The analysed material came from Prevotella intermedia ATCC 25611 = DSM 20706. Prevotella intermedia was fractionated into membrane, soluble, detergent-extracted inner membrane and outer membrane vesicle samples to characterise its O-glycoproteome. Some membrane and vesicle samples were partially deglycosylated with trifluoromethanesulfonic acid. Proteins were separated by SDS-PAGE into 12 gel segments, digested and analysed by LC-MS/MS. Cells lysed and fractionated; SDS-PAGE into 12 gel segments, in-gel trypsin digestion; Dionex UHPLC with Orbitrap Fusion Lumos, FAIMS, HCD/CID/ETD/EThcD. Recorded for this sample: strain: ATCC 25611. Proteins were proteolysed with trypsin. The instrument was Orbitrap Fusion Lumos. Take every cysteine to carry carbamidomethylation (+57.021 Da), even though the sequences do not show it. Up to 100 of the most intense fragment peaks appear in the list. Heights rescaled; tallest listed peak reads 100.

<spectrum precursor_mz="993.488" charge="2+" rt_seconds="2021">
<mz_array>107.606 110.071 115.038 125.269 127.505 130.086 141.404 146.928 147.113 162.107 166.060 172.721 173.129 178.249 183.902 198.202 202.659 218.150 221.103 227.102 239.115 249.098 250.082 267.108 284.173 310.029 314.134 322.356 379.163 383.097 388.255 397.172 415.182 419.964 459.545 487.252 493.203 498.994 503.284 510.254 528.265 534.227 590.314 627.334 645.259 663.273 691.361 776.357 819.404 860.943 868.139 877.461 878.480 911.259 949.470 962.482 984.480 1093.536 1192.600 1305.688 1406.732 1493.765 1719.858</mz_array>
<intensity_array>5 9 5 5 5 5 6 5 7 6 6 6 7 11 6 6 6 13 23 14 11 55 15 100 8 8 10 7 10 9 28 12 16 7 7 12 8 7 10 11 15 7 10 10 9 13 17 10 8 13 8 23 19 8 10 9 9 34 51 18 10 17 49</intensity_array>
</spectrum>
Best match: EHPESTIVTDSVTSDGLAK, 99%
Modified residues: none
Calculated mass: 1984.9589 Da
Intensity explained: 65%
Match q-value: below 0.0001
Residues the ladder does not order: E1-H2, P3-E4, T9-D10, S11-V12, G16-L17
Annotation: 110.071 immonium H, 130.086 y1-NH3, 147.113 y1, 218.150 y2, 227.102 internal PE, 239.115 a2, 249.098 b2-H2O, 267.108 b2, 314.134 internal PES, 388.255 y4, 415.182 internal PEST, 493.203 b4, 503.284 y5, 528.265 internal PESTI, 590.314 y6, 627.334 internal PESTIV, 663.273 b6-H2O, 691.361 y7, 776.357 b7-H2O, 877.461 y9, 984.480 parent-H2O++, 1093.536 y11, 1192.600 y12, 1305.688 y13, 1406.732 y14, 1493.765 y15, 1719.858 y17